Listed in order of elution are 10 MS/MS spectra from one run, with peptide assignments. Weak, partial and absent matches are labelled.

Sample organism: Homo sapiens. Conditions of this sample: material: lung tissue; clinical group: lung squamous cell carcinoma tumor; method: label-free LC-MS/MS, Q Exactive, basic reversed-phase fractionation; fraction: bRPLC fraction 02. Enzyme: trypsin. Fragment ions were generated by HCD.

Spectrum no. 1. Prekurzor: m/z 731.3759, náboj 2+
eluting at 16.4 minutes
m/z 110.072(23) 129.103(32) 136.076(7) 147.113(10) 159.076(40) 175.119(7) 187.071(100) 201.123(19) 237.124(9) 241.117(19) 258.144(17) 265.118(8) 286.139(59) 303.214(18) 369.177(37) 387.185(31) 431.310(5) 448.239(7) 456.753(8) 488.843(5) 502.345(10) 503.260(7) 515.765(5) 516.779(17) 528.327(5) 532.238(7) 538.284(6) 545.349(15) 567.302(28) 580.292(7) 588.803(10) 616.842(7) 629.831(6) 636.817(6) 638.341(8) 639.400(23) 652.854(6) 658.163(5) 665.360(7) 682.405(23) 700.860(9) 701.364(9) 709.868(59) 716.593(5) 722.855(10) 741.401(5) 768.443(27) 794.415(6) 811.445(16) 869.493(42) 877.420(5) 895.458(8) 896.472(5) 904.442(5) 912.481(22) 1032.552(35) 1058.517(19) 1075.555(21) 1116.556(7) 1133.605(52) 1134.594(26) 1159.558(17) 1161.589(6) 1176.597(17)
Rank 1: [Carbamyl]-DAVTYTEHAKRK
ID confidence: 60%
Other candidates: DAVTYTEHAK[Carbamyl]RK 35%
Neutral mass: 1460.737 Da
Annotated peaks for the leading candidate: H immonium = 110.072, y1-H2O+ = 129.103, Y immonium = 136.076, y1+ = 147.113, y2+ = 303.214, y3+ = 431.310, y4+ = 502.345, y8++ = 516.779, y9++ = 567.302, y10++ = 616.842, y5+ = 639.400, p-NH3++ = 722.855, y6+ = 768.443, y7+ = 869.493, y8+ = 1032.552, y9+ = 1133.605, b10+ = 1159.558

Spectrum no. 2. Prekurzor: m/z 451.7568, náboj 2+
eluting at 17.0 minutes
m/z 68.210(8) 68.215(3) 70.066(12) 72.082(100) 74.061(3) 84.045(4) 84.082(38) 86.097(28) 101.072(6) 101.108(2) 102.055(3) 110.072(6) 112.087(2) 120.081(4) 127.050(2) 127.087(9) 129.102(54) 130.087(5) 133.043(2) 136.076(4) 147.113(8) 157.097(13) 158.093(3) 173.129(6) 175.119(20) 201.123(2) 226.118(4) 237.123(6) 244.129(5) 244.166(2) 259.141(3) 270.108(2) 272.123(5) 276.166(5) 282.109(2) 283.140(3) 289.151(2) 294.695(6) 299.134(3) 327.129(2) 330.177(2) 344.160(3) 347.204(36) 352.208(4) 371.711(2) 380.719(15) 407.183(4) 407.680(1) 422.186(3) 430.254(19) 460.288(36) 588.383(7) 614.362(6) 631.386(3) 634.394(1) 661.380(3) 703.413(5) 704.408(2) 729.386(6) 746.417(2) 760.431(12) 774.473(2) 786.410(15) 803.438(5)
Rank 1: [Carbamyl]-VGDKIATR
ID confidence: 99%
Other candidates: none found
Chemical formula: C37H67N13O13 | Neutral mass: 901.499 Da
Annotated peaks: V immonium = 72.082, T immonium = 74.061, K-NH3 immonium = 84.082, L/I immonium = 86.097, K immonium = 101.108, R-NH3 immonium = 112.087, y1-NH3+ = 158.093, y1+ = 175.119, int. DK = 244.129, y2-NH3+ = 259.141, y2+ = 276.166, y5++ = 294.695, y3-NH3+ = 330.177, y3+ = 347.204, y6++ = 352.208, y7-H2O++ = 371.711, y7++ = 380.719, y4+ = 460.288, y5+ = 588.383, y6+ = 703.413, y7+ = 760.431

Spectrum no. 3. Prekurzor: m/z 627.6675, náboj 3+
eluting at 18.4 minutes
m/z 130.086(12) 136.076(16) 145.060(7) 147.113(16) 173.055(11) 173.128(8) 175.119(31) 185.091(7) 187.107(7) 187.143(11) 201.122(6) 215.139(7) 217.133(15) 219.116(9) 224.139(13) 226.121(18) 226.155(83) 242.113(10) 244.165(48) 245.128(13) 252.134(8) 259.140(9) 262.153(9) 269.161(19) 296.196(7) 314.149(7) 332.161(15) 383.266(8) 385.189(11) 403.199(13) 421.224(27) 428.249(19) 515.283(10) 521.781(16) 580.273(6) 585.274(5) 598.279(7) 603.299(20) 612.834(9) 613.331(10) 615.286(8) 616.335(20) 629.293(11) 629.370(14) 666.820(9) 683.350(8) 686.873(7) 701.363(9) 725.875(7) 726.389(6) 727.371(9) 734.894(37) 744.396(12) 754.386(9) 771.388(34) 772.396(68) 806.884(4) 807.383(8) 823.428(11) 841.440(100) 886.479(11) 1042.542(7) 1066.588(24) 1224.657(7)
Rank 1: [Carbamyl]-SGPKPFSAPKPQTSPSPK
ID confidence: 99%
Other candidates: none found
Chemical formula: C84H133N23O26 | Neutral mass: 1879.981 Da
Annotated peaks: y1-NH3+ = 130.086, y1+ = 147.113, y2-H2O+ = 226.155, y2+ = 244.165, int. PFS-H2O = 314.149, int. PFS = 332.161, int. PFSA = 403.199, y8++ = 421.224, y4+ = 428.249, y5+ = 515.283, int. PQTSPS = 598.279, y12++ = 612.834, y12++ isotope = 613.331, y6+ = 616.335, b14++ = 727.371, y14++ = 734.894, y8-H2O+ = 823.428, y8+ = 841.440, y10+ = 1066.588, y12+ = 1224.657

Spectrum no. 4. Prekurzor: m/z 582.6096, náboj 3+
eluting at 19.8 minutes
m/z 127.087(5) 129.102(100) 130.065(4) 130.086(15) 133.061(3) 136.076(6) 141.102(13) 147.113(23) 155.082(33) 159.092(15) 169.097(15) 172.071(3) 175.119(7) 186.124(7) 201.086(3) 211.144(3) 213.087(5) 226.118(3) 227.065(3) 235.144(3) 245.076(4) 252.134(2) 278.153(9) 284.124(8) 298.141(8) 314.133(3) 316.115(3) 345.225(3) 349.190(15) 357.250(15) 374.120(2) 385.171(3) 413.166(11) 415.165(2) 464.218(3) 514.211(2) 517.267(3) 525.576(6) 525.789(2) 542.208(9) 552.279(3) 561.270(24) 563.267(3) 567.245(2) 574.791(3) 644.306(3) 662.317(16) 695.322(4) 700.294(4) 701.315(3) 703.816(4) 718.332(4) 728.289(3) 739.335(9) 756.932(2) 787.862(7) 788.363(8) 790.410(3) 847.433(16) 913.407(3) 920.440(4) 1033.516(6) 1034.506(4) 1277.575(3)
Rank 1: [Carbamyl]-KPAEDEWGKTPDAMK
ID confidence: 99%
Other candidates: none found
Chemical formula: C75H116N20O26S | Neutral mass: 1744.807 Da
Annotated peaks: y1-H2O+ = 129.102, y1-NH3+ = 130.086, y1+ = 147.113, W immonium = 159.092, b4-H2O++ = 226.118, b2-NH3+ = 252.134, y2+ = 278.153, b5-NH3++ = 284.124, int. PAE = 298.141, int. TPD = 314.133, int. AED = 316.115, y3+ = 349.190, int. EDE = 374.120, int. TPDA = 385.171, int. PAED = 413.166, int. PDAM = 415.165, y4+ = 464.218, y14+++ = 525.576, int. PAEDE = 542.208, y5+ = 561.270, b5-NH3+ = 567.245, y6-H2O+ = 644.306, y6+ = 662.317, y12++ = 703.816, int. PAEDEW = 728.289, y13++ = 739.335, y14++ = 787.862, y14++ isotope = 788.363, y7+ = 790.410, y8+ = 847.433, y9+ = 1033.516, y11+ = 1277.575

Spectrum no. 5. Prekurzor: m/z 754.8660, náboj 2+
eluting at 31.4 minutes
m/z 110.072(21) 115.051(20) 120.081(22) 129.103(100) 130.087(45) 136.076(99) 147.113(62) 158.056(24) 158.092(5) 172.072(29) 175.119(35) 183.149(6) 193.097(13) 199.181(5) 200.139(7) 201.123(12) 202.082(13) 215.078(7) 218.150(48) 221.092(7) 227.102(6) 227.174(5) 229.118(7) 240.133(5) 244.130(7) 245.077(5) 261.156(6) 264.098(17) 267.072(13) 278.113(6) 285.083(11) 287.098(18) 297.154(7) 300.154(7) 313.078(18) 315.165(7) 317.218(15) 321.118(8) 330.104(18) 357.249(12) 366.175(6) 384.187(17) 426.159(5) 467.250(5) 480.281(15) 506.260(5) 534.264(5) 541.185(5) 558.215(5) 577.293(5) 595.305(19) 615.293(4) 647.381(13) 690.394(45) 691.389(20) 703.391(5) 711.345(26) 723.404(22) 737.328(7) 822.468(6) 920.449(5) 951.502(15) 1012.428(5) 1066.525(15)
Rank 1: [Carbamyl]-NGDLDEVKDYVAK
ID confidence: 99%
Other candidates: none found
Chemical formula: C64H101N17O25 | Neutral mass: 1507.717 Da
Annotated peaks: y1-H2O+ = 129.103, y1-NH3+ = 130.087, Y immonium = 136.076, y1+ = 147.113, b1+ = 158.056, y2-H2O+ = 200.139, y2-NH3+ = 201.123, b2+ = 215.078, y2+ = 218.150, int. DL = 229.118, int. KD = 244.130, int. DE = 245.077, b3-NH3+ = 313.078, y3+ = 317.218, b3+ = 330.104, b4-NH3+ = 426.159, y4+ = 480.281, int. VKDY = 506.260, b5-NH3+ = 541.185, b5+ = 558.215, y5-H2O+ = 577.293, y5+ = 595.305, y6+ = 723.404, y7+ = 822.468, b9-NH3+ = 1012.428

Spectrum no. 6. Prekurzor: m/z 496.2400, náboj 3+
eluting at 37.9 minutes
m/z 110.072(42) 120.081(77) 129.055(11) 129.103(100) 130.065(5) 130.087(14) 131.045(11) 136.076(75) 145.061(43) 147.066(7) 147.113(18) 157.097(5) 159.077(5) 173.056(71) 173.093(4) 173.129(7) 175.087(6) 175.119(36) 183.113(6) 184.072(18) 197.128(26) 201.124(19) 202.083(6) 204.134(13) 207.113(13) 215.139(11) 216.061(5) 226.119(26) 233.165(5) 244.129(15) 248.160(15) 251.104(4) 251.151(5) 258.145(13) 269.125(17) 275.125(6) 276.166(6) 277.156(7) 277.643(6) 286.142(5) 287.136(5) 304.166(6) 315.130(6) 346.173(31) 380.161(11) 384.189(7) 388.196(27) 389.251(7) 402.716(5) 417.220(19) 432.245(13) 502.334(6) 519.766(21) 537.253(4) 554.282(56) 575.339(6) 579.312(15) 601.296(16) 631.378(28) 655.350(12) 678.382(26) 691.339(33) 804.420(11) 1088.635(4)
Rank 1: [Carbamyl]-ELYSFLHHQNR
ID confidence: 90%
Other candidates: none found
Chemical formula: C66H95N21O19 | Neutral mass: 1485.698 Da
Annotated peaks: H immonium = 110.072, F immonium = 120.081, Y immonium = 136.076, a1+ = 145.061, b1+ = 173.056, y1+ = 175.119, int. YS = 251.104, int. LH = 251.151, a2+ = 258.145, int. HH = 275.125, int. LY = 277.156, y4++ = 277.643, b2+ = 286.142, y5++ = 346.173, y6++ = 402.716, y3+ = 417.220, y8++ = 519.766, y4-NH3+ = 537.253, y4+ = 554.282, y9++ = 601.296, y5+ = 691.339, y6+ = 804.420

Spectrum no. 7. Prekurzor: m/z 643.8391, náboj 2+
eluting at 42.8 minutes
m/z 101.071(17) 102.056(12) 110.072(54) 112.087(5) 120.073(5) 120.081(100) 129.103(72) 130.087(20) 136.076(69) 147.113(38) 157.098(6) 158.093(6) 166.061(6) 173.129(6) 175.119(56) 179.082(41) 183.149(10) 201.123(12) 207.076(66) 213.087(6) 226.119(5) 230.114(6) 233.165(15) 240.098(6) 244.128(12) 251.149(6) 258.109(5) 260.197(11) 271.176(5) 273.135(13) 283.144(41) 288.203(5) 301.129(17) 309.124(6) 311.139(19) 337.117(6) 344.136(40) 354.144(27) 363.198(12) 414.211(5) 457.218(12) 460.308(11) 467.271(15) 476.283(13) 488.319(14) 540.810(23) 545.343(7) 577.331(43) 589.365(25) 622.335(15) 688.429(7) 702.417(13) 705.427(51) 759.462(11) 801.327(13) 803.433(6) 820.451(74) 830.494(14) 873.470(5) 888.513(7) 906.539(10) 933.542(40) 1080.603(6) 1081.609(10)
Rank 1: [Carbamyl]-YFLDKTLTSR
ID confidence: 99%
Other candidates: none found
Chemical formula: C58H91N15O18 | Neutral mass: 1285.664 Da
Annotated peaks: R-NH3 immonium = 112.087, F immonium = 120.081, Y immonium = 136.076, y1-NH3+ = 158.093, y1+ = 175.119, a1+ = 179.082, b1+ = 207.076, int. DK = 244.128, b2+ = 354.144, y3+ = 363.198, y8++ = 467.271, y4+ = 476.283, y9++ = 540.810, y5+ = 577.331, y6+ = 705.427, y7-NH3+ = 803.433, y7+ = 820.451, y8+ = 933.542, y9+ = 1080.603

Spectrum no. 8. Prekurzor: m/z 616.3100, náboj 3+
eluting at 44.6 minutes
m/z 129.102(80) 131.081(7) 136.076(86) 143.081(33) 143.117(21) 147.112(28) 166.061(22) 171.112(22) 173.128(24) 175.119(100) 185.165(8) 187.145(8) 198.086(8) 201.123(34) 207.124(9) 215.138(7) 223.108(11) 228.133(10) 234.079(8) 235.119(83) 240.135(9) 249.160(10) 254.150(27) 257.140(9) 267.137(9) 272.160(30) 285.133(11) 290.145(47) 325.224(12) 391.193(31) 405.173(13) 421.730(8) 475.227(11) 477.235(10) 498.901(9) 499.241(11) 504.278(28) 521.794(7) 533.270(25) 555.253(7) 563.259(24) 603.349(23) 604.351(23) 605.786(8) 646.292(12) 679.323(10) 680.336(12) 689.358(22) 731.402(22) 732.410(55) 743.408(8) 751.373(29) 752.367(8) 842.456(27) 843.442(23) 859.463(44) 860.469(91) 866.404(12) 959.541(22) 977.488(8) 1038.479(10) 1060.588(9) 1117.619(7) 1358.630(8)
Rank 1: [Carbamyl]-VIPHFTATADAFKDDR
ID confidence: 99%
Other candidates: none found
Chemical formula: C82H123N23O26 | Neutral mass: 1845.908 Da
Annotated peaks: b1+ = 143.081, y1+ = 175.119, y4++ = 267.137, y2+ = 290.145, a3+ = 325.224, y3+ = 405.173, y13+++ = 498.901, y13+++ isotope = 499.241, y4+ = 533.270, y11++ = 605.786, y12++ = 679.323, y5+ = 680.336, y6+ = 751.373, y7+ = 866.404, y9+ = 1038.479

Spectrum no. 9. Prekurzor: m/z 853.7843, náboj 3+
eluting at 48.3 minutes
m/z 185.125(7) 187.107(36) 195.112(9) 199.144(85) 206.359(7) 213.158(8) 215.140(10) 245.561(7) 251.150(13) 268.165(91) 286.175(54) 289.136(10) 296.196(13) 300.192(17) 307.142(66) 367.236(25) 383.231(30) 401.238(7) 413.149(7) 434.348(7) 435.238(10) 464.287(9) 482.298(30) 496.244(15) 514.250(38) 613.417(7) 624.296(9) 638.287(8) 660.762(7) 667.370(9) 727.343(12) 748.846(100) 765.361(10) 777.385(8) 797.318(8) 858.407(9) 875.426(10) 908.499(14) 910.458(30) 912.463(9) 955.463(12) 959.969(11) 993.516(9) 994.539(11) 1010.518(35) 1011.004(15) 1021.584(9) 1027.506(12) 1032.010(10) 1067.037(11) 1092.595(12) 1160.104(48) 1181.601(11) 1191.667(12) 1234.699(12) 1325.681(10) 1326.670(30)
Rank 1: VVSVLTVLHQDWLNGK[Carbamyl]EYKC[Carbamidomethyl]K
ID confidence: 90%
Other candidates: none found
Chemical formula: C115H183N31O33S | Neutral mass: 2558.331 Da
Annotated peaks: b2+ = 199.144, b3-H2O+ = 268.165, b3+ = 286.175, int. SVL = 300.192, y2+ = 307.142, b4-H2O+ = 367.236, int. SVLT = 401.238, y3+ = 435.238, y5+ = 727.343, y7+ = 955.463, b11+ = 1191.667

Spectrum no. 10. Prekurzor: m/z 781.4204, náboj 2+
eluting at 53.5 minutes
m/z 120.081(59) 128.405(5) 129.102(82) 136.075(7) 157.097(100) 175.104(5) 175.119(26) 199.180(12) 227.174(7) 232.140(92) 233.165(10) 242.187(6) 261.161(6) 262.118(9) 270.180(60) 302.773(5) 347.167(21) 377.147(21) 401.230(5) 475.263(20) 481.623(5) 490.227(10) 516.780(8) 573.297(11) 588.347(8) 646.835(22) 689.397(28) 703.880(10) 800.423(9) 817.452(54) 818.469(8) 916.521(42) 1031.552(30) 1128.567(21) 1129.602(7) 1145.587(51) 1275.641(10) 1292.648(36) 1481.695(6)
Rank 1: [Carbamyl]-LLFNDVQTLKDGR
ID confidence: 99%
Other candidates: none found
Chemical formula: C68H112N20O22 | Neutral mass: 1560.826 Da
Annotated peaks: F immonium = 120.081, a1+ = 129.102, b1+ = 157.097, y1+ = 175.119, y2+ = 232.140, int. LF-CO = 233.165, a2+ = 242.187, int. LF = 261.161, int. FN = 262.118, b2+ = 270.180, y3+ = 347.167, int. FND = 377.147, y4+ = 475.263, int. LFND = 490.227, y10++ = 573.297, y5+ = 588.347, y11++ = 646.835, y6+ = 689.397, y7-NH3+ = 800.423, y7+ = 817.452, y8+ = 916.521, y9+ = 1031.552, y10-NH3+ = 1128.567, y10+ = 1145.587, y11-NH3+ = 1275.641, y11+ = 1292.648